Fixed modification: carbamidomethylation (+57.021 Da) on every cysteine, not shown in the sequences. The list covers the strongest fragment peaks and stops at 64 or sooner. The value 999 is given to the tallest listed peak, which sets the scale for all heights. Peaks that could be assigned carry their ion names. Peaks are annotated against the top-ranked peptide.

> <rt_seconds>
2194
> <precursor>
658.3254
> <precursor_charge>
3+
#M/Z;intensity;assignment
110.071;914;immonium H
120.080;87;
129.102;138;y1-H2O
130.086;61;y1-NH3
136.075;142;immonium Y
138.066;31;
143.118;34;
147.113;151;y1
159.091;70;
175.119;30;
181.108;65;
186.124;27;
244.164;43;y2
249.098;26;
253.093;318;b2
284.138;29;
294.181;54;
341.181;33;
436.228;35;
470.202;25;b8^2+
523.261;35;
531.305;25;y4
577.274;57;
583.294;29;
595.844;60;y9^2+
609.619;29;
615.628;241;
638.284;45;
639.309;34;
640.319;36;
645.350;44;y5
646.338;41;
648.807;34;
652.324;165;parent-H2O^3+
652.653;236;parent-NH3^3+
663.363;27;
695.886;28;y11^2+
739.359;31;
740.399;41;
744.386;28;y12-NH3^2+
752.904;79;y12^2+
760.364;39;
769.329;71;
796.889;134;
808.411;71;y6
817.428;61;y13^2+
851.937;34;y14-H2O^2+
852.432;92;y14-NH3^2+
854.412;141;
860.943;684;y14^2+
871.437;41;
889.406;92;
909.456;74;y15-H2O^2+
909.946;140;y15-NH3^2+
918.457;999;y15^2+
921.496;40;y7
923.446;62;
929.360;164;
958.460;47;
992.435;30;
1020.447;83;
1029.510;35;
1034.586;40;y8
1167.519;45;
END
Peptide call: HDSENAERILYNMRPK
How sure: high
Modified residues: none
Monoisotopic mass: 1971.9585 Da
Precursor error: -2.1 ppm
Explained intensity: 68%
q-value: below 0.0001
Observed mass: 1971.954 Da

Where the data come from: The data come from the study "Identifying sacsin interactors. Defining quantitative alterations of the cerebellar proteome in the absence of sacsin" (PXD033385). The study's record names Homo sapiens and Mus musculus. Sample conditions: strain: C57BL/6; material: cerebellum; genotype: wild type; extract: whole tissue lysate (8 M urea); method: Orbitrap Exploris 480. Cleavage enzyme: trypsin. Spectra were acquired by HCD fragmentation.